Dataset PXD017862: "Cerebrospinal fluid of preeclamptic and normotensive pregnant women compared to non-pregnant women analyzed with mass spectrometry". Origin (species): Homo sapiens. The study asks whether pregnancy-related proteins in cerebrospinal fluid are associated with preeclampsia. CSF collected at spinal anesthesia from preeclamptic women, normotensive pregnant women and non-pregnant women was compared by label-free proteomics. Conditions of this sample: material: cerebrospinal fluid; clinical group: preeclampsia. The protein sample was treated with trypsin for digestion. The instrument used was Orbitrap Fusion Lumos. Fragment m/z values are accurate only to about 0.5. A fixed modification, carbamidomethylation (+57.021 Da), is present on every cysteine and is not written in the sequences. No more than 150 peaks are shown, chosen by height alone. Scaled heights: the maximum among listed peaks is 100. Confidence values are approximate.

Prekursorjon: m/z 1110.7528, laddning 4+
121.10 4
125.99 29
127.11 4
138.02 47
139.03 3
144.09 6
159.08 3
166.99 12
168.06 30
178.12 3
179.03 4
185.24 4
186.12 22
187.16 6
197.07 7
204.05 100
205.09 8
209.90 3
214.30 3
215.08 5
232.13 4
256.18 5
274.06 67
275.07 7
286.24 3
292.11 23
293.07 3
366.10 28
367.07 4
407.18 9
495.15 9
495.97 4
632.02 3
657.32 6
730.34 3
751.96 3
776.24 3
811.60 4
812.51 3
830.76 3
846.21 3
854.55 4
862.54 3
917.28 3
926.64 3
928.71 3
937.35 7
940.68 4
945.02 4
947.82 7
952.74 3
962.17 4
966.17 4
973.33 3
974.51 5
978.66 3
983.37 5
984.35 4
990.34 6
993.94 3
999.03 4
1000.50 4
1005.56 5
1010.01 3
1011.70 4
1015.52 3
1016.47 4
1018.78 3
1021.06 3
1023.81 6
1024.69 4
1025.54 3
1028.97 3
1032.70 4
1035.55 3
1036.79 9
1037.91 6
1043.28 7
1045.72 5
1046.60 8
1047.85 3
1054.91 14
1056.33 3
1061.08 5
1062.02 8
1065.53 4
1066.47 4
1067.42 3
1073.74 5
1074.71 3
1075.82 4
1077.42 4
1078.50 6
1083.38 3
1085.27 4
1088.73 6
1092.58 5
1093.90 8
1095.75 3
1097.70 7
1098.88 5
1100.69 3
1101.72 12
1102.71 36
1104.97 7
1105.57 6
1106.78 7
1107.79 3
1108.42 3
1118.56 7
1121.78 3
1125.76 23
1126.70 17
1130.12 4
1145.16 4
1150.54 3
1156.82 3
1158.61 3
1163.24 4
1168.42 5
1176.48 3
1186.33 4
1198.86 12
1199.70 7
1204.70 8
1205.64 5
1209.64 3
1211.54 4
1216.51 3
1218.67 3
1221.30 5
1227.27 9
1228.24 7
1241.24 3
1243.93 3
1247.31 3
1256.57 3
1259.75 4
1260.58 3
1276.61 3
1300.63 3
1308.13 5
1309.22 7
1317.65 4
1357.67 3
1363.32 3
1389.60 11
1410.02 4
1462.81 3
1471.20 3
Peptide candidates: {"QMPVEMSRPAVPLLNSNNEKMSDPNM[Oxidation]EANSHYGHNDDVR": "55%", "QMPVEM[Oxidation]SRPAVPLLNSNNEKMSDPNMEANSHYGHNDDVR": "15%", "QMPVEMSRPAVPLLNSNNEKM[Oxidation]SDPNMEANSHYGHNDDVR": "15%", "QM[Oxidation]PVEMSRPAVPLLNSNNEKMSDPNMEANSHYGHNDDVR": "5%"}
Positional isomers that this scan does not fully resolve.
Protein's organism: Homo sapiens; Measured neutral mass: 4438.982 Da
Peak identities, assuming the first: {"138.02": "y(2)++", "232.13": "a(2)", "274.06": "y(2)", "407.18": "y(7)++", "1054.91": "b(19)++", "1093.90": "y(19)-H2O++", "1102.71": "y(19)++"}